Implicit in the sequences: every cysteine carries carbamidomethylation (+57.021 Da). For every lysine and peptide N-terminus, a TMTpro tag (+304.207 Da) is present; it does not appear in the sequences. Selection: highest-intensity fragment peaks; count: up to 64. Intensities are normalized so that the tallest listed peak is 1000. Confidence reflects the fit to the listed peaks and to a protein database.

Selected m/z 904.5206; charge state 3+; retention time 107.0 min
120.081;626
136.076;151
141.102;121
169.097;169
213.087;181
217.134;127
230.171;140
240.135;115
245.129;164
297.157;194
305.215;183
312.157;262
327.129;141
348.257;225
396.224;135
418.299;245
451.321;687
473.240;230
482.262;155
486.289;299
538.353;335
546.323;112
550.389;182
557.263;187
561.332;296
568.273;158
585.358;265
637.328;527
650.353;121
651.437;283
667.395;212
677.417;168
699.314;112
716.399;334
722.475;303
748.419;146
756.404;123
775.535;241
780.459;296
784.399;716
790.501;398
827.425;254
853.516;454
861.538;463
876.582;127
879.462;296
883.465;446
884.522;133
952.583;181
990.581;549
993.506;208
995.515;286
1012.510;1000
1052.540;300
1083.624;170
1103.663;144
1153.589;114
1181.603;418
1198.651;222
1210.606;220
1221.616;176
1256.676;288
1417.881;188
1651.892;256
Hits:
  SIFQPCLSGPPLLLPTIVTTPR [0.60]
  QQRYLSAPERDQLASVLK picked at isotope +1 [0.05]
More than one sequence is compatible with the scan.
Measured neutral mass: 2710.540 Da
Peak labels for the leading candidate: [(884.522, "y8"), (1417.881, "y13"), (780.459, "b4"), (120.081, "F immonium"), (305.215, "intact tag")]

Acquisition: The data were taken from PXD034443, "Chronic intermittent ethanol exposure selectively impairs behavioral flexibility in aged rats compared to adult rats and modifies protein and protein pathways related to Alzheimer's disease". The sample was sourced from Rattus norvegicus. Experimental condition: material: hippocampus; time: young adult (8 weeks old at start); tmt mix: ethanol gavage and water gavage rats; fraction: 3. Protein cleavage by trypsin. Measured on Q Exactive HF.